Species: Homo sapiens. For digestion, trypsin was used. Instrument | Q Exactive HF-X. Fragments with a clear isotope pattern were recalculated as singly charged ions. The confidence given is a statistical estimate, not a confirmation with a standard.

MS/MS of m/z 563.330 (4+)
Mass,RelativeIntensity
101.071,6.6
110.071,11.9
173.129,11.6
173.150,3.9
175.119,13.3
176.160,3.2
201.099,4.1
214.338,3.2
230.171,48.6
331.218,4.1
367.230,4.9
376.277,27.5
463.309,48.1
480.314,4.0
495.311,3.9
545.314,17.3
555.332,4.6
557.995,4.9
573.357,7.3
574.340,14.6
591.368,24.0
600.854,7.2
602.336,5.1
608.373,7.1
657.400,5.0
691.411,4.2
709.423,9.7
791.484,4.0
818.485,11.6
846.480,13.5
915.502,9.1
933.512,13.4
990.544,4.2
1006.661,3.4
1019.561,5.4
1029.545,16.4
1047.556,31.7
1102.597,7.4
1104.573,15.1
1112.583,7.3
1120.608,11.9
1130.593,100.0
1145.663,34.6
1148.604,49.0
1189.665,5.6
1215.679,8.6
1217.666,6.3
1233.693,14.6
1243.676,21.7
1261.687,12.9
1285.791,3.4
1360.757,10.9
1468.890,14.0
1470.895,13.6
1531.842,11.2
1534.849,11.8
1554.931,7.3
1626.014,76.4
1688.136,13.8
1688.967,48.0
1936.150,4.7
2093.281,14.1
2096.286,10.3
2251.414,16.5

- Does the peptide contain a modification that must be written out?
  Yes, list a TMT 6/10/11-plex tag on the N-terminus and a TMT 6/10/11-plex tag on K16.

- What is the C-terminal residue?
  Lysine [K].

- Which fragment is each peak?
  1130.59 is b8-H2O; 1148.60 is b8; 230.17 is whole tag; 463.31 is y2; 1047.56 is b7; 376.28 is y1; 591.37 is y3; 1243.68 is b9-H2O; 1029.55 is b7-H2O; 574.34 is y3-NH3; 1233.69 is a9; 846.48 is b5; 933.51 is b6; 1261.69 is b9; 1120.61 is a8; 110.07 is imm H; 818.49 is a5; 1360.76 is b10; 709.42 is b4; 915.50 is b6-H2O; 573.36 is y3-H2O; 608.37 is b3; 101.07 is imm Q; 1019.56 is a7; 367.23 is b1; 691.41 is b4-H2O; 791.48 is y5; 480.31 is b2; 495.31 is y7^2+

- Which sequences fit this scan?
  [+229.1629]-HLQTHSNTIVVSLQSK[+229.1629] - near certain